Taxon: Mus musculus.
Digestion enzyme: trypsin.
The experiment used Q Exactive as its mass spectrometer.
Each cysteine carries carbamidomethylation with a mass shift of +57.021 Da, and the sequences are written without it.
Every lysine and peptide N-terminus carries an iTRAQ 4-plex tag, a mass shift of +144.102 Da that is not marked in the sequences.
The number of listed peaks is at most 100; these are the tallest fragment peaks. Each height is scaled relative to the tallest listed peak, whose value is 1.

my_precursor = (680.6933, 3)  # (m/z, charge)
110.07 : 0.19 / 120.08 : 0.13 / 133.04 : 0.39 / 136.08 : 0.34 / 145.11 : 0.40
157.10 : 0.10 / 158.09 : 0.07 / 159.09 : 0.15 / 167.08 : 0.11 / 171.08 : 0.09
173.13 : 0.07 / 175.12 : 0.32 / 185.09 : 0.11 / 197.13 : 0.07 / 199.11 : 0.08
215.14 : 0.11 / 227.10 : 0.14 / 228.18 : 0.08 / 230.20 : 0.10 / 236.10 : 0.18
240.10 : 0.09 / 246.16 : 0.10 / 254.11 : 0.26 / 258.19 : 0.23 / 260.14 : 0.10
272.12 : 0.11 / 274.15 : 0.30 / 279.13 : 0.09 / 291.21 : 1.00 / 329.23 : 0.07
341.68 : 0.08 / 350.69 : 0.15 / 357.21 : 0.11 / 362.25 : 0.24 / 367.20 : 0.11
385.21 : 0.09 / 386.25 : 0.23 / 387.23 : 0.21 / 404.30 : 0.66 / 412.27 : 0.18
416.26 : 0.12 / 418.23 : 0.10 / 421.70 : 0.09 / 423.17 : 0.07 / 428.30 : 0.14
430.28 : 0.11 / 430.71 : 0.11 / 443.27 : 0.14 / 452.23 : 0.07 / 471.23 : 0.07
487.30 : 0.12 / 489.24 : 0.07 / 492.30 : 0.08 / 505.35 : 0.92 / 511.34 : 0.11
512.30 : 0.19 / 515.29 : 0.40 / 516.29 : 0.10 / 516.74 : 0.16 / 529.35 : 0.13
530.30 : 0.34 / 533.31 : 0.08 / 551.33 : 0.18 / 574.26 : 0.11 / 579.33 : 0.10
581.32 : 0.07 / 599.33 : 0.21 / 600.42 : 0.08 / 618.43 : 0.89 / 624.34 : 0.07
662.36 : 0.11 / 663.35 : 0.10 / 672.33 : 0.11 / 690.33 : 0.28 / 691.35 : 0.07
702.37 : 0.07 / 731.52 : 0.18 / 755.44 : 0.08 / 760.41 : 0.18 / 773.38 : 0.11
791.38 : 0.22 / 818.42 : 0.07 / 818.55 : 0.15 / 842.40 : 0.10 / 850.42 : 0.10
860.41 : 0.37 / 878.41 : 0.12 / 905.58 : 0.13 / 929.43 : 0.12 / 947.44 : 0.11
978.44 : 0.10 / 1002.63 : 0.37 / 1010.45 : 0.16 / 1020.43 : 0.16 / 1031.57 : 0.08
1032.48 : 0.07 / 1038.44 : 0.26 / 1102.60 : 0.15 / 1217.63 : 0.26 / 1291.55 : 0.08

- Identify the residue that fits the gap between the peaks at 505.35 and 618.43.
  Observed difference: 113.08. Matching residue: leucine or isoleucine (L/I). Residue mass: 113.08.

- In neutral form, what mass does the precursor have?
  The neutral mass is 2039.058 Da, from (m/z − 1.00728) × 3.

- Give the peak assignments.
  291.21: y1, 505.35: y3, 618.43: y4, 404.30: y2, 145.11: cleaved tag, 133.04: imm C(cam), 860.41: b7-H2O, 1002.63: y8, 530.30: b4, 690.33: b5, 254.11: int. PSS-H2O, 1038.44: b8, 386.25: b2, 258.19: b1, 791.38: b6, 512.30: b4-H2O, 731.52: y5, 1010.45: a8, 1020.43: b8-H2O, 818.55: y6, 443.27: b3, 905.58: y7, 878.41: b7, 185.09: int. PS, 672.33: b5-H2O, 272.12: int. PSS, 167.08: int. PS-H2O, 215.14: int. IT, 773.38: b6-H2O, 230.20: a1, 157.10: int. PS-CO, 850.42: a7, 385.21: int. PSSI, 1291.55: b11-H2O, 600.42: y4-H2O, 197.13: int. IT-H2O

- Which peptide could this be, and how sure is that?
  LQGSCTSCPSSIITLK - very strong, 99%

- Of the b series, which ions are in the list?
  b1, b2, b3, b4, b5, b6, b7 and b8.

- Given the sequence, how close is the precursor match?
  Compared with the calculated m/z (680.6951), the error amounts to -2.7 ppm.

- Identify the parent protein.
  NFU1 iron-sulfur cluster scaffold homolog, mitochondrial (Nfu1, Q9QZ23), residues 206 to 221.

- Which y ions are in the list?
  y1, y2, y3, y4, y5, y6, y7 and y8.